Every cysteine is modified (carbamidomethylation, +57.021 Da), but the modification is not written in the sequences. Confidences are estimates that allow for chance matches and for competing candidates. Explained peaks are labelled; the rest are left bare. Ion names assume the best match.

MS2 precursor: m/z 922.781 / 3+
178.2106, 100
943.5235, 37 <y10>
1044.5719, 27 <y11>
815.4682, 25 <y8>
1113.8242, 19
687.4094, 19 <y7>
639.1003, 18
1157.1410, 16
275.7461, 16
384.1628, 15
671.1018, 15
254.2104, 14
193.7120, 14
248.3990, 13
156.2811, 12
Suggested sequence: ACEDNPDYLIETSTLTGAQTVALGAR, toss-up
Precursor neutral mass: 2765.321 Da

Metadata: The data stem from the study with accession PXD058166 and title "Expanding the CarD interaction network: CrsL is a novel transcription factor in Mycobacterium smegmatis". The sample analysed here came from Mycolicibacterium smegmatis. Sample details: material: cells; genotype: CarD-FLAG; treatment: anhydrotetracycline induction; dose: 1 ng/mL anhydrotetracycline; time: stationary phase (24 h); medium: Middlebrook 7H9 with 0.2% glycerol and 0.05% Tween 80; extract: anti-FLAG immunoprecipitation eluate. Proteins were proteolysed with trypsin. Instrument = Orbitrap Fusion Lumos; fragmentation = HCD.